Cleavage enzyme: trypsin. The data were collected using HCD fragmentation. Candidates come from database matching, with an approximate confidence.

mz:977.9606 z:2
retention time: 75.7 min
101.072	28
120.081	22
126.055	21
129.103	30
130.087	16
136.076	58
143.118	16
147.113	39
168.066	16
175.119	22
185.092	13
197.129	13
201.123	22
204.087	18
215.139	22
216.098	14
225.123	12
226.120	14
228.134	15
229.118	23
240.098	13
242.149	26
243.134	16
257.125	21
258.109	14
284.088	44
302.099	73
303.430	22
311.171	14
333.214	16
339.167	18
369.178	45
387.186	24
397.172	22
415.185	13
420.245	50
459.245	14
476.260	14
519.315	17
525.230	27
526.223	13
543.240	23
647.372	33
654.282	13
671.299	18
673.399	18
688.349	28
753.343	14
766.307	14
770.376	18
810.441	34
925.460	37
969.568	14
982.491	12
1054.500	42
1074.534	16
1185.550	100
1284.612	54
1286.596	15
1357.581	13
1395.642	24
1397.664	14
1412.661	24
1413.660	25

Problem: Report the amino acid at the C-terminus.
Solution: K, lysine.

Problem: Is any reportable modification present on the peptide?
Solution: No modification to report.

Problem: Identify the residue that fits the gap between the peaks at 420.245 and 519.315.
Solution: For a gap of 99.070, the match is valine (V), with residue mass 99.068.

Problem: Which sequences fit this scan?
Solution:
* EGDLQQVMEDYGAVSSVK (high, 99%)

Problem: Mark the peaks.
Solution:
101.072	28 [imm Q]
120.081	22 [?]
126.055	21 [?]
129.103	30 [y1-H2O]
130.087	16 [y1-NH3]
136.076	58 [imm Y]
143.118	16 [?]
147.113	39 [y1]
168.066	16 [?]
175.119	22 [?]
185.092	13 [?]
197.129	13 [?]
201.123	22 [int. DL-CO]
204.087	18 [?]
215.139	22 [?]
216.098	14 [?]
225.123	12 [?]
226.120	14 [?]
228.134	15 [int. QV]
229.118	23 [int. DL]
240.098	13 [?]
242.149	26 [int. LQ]
243.134	16 [?]
257.125	21 [int. QQ]
258.109	14 [?]
284.088	44 [b3-H2O]
302.099	73 [b3]
303.430	22 [?]
311.171	14 [?]
333.214	16 [y3]
339.167	18 [?]
369.178	45 [?]
387.186	24 [a4]
397.172	22 [b4-H2O]
415.185	13 [b4]
420.245	50 [y4]
459.245	14 [?]
476.260	14 [?]
519.315	17 [y5]
525.230	27 [b5-H2O]
526.223	13 [?]
543.240	23 [b5]
647.372	33 [y7]
654.282	13 [b6-NH3]
671.299	18 [b6]
673.399	18 [?]
688.349	28 [?]
753.343	14 [b7-NH3]
766.307	14 [?]
770.376	18 [b7]
810.441	34 [y8]
925.460	37 [y9]
969.568	14 [?]
982.491	12 [?]
1054.500	42 [y10]
1074.534	16 [?]
1185.550	100 [y11]
1284.612	54 [y12]
1286.596	15 [?]
1357.581	13 [?]
1395.642	24 [y13-NH3]
1397.664	14 [?]
1412.661	24 [y13]
1413.660	25 [y13 isotope]